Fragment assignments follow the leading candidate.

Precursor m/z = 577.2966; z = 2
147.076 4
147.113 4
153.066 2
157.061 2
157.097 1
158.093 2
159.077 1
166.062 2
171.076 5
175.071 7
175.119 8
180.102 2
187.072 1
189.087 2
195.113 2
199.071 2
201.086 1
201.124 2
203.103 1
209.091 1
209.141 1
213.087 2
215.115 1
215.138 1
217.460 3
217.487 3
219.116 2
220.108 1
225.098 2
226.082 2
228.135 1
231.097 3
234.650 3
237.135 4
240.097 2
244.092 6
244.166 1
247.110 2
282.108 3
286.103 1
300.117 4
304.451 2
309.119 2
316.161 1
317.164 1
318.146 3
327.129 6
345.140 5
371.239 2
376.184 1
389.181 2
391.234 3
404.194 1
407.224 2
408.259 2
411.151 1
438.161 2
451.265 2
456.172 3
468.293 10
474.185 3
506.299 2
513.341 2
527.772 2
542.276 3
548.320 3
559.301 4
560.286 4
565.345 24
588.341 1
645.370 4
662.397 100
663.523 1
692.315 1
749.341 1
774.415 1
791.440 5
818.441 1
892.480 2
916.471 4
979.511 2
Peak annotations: y1 = 175.119, y3 = 371.239, y4 = 468.293, y5 = 565.345, y6 = 662.397, y7 = 791.440, y8 = 892.480, y9 = 979.511, b2 = 175.071, y1-17 = 158.093, y4-17 = 451.265, y5-17 = 548.320, y6-17 = 645.370, y7-17 = 774.415, b2-18 = 157.061, b3-18 = 244.092, b4-18 = 345.140, b5-18 = 474.185, a2 = 147.076, ST-18 internal = 171.076, ST internal = 189.087, PP internal = 195.113, TE-28 internal = 203.103, TE-18 internal = 213.087, TE internal = 231.097, PPPV internal = 391.234
Best candidate: SSSTEPPPPVR
Match probability: 0.99
Modifications: none; Chemical formula: C49H80N14O18; Calculated mass: 1152.5775 Da; Precursor error: +1.0 ppm; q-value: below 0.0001; Species: Homo sapiens; Order not fixed by the main ion series: P9-V10

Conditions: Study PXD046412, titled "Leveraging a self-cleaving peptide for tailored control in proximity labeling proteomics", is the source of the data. Species sampled: Homo sapiens. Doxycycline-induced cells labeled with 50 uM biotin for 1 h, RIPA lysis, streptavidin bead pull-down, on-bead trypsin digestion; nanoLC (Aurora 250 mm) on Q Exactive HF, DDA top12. Conditions of this sample: material: cells; extract: streptavidin pull-down of biotinylated proteins. Peptides were produced with trypsin as the protease. Source instrument: Q Exactive HF. The software merged each recognised isotope cluster into one peak at charge 1.